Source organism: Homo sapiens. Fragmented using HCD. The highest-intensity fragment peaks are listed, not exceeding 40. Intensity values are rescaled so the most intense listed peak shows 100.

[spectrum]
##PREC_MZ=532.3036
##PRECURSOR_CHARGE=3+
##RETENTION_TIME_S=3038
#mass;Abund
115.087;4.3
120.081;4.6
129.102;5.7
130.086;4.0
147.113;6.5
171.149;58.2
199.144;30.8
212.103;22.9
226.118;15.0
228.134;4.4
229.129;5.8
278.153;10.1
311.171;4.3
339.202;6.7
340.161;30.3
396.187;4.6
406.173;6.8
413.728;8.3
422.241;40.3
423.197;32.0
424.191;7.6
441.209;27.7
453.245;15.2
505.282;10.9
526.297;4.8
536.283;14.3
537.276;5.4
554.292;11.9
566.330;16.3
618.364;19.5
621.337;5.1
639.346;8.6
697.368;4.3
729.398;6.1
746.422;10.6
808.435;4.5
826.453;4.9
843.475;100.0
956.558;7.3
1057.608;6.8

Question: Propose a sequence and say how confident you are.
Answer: {"VVPNQTLPQLNIMK": "high"}

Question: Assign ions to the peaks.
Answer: 147.113 y1; 278.153 y2; 505.282 y4; 618.364 y5; 746.422 y6; 843.475 y7; 422.241 y7^2; 956.558 y8; 1057.608 y9; 199.144 b2; 639.346 b6; 129.102 y1-18; 130.086 y1-17; 729.398 y6-17; 826.453 y7-17; 413.728 y7-17^2; 621.337 b6-18; 171.149 a2; 526.297 p-18^3; 212.103 internal PN; 226.118 internal PQ; 228.134 internal LN; 311.171 internal VPN; 339.202 internal LPQ; 340.161 internal PNQ; 441.209 internal PNQT; 453.245 internal PQLN; 554.292 internal PNQTL; 566.330 internal PQLNI; 697.368 internal PQLNIM